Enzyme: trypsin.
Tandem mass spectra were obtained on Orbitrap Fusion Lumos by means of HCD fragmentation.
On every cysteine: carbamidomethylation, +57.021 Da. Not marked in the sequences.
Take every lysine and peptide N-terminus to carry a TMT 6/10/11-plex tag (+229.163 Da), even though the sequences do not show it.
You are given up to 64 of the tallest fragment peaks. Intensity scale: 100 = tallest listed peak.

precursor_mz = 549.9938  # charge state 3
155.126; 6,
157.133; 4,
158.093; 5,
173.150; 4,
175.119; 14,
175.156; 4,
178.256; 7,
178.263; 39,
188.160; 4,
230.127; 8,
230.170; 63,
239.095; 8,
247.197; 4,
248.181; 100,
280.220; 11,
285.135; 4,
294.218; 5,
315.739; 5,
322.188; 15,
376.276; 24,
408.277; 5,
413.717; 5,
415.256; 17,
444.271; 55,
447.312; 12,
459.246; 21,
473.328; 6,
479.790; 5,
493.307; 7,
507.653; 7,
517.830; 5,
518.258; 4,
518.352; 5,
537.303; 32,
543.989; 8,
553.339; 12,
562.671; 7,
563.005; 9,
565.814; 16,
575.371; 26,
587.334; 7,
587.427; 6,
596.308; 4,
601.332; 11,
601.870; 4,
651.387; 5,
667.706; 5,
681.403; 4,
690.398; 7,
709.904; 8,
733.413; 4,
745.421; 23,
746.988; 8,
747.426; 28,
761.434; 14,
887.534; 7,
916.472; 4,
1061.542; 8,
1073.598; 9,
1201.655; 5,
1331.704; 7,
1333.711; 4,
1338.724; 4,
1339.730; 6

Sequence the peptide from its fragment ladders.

The precursor at m/z 549.9938 with charge 3+ has a neutral mass of 1646.960 Da.

From the C-terminus, the y series, with water plus one proton (19.018) as its origin:
y1 376.276: +357.258 = K(+229.16)
y2 447.312: +71.036 = A
y3 518.352: +71.040 = A
y4 575.371: +57.019 = G
y5 690.398: +115.027 = D
y6 761.434: +71.036 = A
y? 1061.542: +300.108 = a gap (could be H + Y, or N + W, in either order)
From the last y ion up to MH+: 586.42 = K(+229.16) with the terminal +229.16

b series, read from the N-terminus, starting from a proton (1.007):
b1 587.427: +586.420 = K(+229.16) with the terminal +229.16
b? 887.534: +300.107 = a gap (could be H + Y, or N + W, in either order)
b? 1073.598: +186.064 = a gap (could be W, or A + D, or E + G, in either order)
b? 1201.655: +128.057 = a gap (could be Q, or A + G, in either order)
Step from the final b ion to the whole peptide (MH+ - H2O): 428.30 = a gap (could be A + K(+229.16), in either order)

So far the sequence reads K{300.107}ADGAAK, with masses in place of the unread parts.

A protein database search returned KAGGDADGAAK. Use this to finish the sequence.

AGGD accounts for the 300.107 gap (calc. 300.107).
Peptide mass: 1646.956 Da (calculated).

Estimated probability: 99%
Fragment ions: 230.170 (whole tag) | 294.218 (b1(2+)) | 376.276 (y1) | 444.271 (b5(2+)) | 447.312 (y2) | 479.790 (b6(2+)) | 518.352 (y3) | 537.303 (b7(2+)) | 543.989 (prec-H2O(3+)) | 565.814 (b8(2+)) | 575.371 (y4) | 587.427 (b1) | 601.332 (b9(2+)) | 690.398 (y5) | 761.434 (y6) | 887.534 (b5) | 1061.542 (y10) | 1073.598 (b7) | 1201.655 (b9)